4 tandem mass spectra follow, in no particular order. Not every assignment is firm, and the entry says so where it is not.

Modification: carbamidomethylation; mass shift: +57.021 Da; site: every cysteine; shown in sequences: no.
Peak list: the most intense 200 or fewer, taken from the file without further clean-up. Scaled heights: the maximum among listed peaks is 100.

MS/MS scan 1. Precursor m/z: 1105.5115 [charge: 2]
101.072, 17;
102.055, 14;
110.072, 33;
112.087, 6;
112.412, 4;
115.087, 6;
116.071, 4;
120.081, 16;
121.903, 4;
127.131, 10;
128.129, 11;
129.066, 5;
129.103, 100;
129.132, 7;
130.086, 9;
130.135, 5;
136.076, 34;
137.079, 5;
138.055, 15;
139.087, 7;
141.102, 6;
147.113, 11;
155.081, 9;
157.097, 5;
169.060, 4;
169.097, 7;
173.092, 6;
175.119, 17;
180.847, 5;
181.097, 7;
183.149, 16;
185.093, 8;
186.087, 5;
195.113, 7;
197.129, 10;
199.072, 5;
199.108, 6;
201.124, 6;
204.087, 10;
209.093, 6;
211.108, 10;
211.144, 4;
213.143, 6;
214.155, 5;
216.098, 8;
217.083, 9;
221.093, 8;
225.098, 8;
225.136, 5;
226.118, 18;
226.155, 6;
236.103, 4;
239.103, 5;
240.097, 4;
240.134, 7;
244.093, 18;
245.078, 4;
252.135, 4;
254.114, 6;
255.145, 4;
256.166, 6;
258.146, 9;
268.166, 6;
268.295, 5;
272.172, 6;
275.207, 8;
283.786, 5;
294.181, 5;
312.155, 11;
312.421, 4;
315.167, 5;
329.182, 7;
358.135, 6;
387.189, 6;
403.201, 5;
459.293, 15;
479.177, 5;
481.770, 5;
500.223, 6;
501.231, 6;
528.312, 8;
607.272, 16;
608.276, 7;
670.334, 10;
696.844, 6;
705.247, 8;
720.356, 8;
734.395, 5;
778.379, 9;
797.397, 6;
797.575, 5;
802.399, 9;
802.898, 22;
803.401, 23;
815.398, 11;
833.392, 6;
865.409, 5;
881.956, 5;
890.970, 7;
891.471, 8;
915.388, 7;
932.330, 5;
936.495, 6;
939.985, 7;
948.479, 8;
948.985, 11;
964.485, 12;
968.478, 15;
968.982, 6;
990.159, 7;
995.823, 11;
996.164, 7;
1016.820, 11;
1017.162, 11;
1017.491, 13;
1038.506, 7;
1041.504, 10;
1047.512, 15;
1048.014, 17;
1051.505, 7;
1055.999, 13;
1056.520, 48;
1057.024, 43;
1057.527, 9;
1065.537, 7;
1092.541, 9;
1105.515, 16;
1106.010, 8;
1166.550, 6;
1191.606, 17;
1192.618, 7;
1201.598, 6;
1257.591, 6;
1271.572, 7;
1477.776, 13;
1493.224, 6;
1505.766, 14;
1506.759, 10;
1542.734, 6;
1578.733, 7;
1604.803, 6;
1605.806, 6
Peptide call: no peptide assigned
Precursor neutral mass: 2209.008 Da

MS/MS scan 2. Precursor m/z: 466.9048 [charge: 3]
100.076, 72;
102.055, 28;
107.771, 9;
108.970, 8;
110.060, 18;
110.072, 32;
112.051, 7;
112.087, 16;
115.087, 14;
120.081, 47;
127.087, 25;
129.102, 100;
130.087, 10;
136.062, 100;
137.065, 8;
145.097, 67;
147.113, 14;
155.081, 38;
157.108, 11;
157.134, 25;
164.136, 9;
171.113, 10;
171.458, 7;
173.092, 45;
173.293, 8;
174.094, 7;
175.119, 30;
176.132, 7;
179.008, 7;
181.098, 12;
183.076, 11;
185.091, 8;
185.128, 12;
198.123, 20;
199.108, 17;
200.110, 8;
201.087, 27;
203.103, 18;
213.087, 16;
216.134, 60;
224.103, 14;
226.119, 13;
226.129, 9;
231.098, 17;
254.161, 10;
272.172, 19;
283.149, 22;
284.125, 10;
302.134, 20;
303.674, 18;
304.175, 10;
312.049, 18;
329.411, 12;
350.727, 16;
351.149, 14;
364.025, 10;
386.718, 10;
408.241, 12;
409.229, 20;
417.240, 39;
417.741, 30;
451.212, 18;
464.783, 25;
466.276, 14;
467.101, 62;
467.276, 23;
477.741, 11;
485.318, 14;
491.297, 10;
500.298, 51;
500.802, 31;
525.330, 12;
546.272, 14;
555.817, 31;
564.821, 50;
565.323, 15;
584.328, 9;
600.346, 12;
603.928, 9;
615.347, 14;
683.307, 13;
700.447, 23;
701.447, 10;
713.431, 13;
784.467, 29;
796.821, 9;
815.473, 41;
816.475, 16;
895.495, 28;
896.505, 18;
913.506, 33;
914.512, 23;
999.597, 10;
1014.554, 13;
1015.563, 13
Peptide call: ATEAIDSLRKS[Phospho]K (moderate, 65%) / ATEAIDS[Phospho]LRKSK (very weak, 30%)
Species: Homo sapiens
Precursor neutral mass: 1397.693 Da
Ions assigned (top candidate):
m/z 129.10: y1-H2O
m/z 145.10: a2
m/z 216.13: y2-H3PO4
m/z 500.30: y9-H3PO4(2+)
m/z 564.82: y10-H3PO4(2+)
m/z 173.09: b2
m/z 815.47: y7-H3PO4
m/z 155.08: b2-H2O
m/z 500.80: y9-H3PO4(2+) M+1
m/z 102.06: imm E
m/z 464.78: y8-H3PO4(2+)
m/z 700.45: y6-H3PO4
m/z 302.13: b3
m/z 213.09: y3-NH3(2+)
m/z 350.73: y6-H3PO4(2+)
m/z 816.48: y7-H3PO4 M+1
m/z 112.09: imm R-NH3
m/z 565.32: y10-H3PO4(2+) M+1
m/z 485.32: SLRK internal
m/z 147.11: y1
m/z 615.35: y11-H3PO4(2+)
m/z 408.24: y7-H3PO4(2+)
m/z 284.13: b3-H2O
m/z 130.09: y1-NH3
m/z 999.60: y9-H3PO4
m/z 701.45: y6-H3PO4 M+1
m/z 174.09: b2 M+1

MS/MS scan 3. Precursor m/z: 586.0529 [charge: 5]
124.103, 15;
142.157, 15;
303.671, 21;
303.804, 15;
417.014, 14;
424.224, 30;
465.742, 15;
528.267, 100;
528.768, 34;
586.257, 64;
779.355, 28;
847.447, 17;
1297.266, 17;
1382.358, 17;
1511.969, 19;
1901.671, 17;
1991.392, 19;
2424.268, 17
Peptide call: not identified
Precursor neutral mass: 2925.228 Da

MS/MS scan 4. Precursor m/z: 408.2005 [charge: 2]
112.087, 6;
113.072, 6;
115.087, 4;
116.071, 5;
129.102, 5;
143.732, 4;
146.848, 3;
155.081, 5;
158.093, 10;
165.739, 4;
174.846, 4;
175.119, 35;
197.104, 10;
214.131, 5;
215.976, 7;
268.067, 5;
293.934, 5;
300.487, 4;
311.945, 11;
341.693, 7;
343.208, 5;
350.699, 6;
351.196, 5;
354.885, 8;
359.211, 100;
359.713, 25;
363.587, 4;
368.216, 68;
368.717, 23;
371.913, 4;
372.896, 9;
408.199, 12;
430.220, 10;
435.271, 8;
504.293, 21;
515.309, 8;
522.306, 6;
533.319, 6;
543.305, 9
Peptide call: none found
Precursor neutral mass: 814.386 Da

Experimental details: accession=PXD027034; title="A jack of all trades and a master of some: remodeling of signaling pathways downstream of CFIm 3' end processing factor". organism=Homo sapiens. Data were collected on Q Exactive HF.